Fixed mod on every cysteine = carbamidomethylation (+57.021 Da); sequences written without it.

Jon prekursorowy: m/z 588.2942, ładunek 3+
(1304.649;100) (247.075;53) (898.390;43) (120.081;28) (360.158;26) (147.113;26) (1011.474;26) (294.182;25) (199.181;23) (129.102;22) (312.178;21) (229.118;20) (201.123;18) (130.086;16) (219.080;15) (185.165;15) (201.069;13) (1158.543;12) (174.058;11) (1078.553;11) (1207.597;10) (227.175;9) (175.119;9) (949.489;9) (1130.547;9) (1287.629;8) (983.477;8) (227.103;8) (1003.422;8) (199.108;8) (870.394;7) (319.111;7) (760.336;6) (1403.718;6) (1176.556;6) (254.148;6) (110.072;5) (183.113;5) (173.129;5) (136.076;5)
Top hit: MDLVPEEQREEIFK
Confidence: 0.99
Mods: none
Error: +0.0 ppm
Matched intensity: 60%
Bonds covered: 7 of 13
From protein: Ras-related GTP-binding protein A (LOC118262498, A0A2H1V3R7)
Precursor neutral mass: 1761.861 Da
Stretches of unproven order: M1-D2, E7-I12
Annotated peaks: imm(F) 120.08, y1-H2O 129.10, y1-NH3 130.09, y1 147.11, internal PE-CO 199.11, internal DL-CO 201.12, a2 219.08, internal PE 227.10, internal DL 229.12, b2 247.08, y2 294.18, b3 360.16, y8 1078.55, y9 1207.60, y10-NH3 1287.63, y10 1304.65, y11 1403.72

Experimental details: Organisms in this study: Spodoptera frugiperda and Trichoplusia ni. Experimental condition: strain: Sf21; material: cells; extract: tryptic peptides, high pH reversed-phase prefractionated; method: MaxQuant Andromeda peak list, HCD FTMS. The protease here was trypsin. Multiply charged fragments may be listed at their singly charged m/z, since the data were charge-deconvoluted.